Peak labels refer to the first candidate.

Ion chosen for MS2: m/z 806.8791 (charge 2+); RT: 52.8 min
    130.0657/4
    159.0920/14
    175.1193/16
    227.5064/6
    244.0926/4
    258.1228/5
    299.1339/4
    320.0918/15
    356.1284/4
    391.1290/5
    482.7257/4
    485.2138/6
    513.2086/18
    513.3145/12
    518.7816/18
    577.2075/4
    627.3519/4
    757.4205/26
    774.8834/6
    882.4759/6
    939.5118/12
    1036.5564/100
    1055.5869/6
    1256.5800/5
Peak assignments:
- 175.12: y1+
- 513.31: y5+
- 627.35: y6+
- 882.48: y9+
- 939.51: y10+
- 1036.56: y11+
- 518.78: y11++
- 258.12: b2+
- 577.21: b5+
- 513.21: b5-CH4SO+
- 774.88: parent-CH4SO++
- 244.09: int. ADG
- 320.09: int. DGM[Oxidation]
- 391.13: int. ADGM[Oxidation]
- 159.09: imm W
Putative peptide: WADGM[Oxidation]PGGPTNPLGAR
Match probability: 0.90
Modified residues: oxidation on M5
Calculated monoisotopic mass: 1611.7464 Da
Precursor error: -1.7 ppm
Bonds covered: 7 of 15
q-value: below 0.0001
Protein: ErfK/YbiS/YcfS/YnhG family protein (Pden_0522, A1AZE0)
Taxon: Paracoccus denitrificans
Order taken from the database: W1-A2, D3-M5, G8-T10, P12-A15

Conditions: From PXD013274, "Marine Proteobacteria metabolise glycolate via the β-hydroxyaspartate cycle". Sample source (organism): Paracoccus denitrificans PD1222. The proteins were cleaved with trypsin. Instrument used: Q Exactive.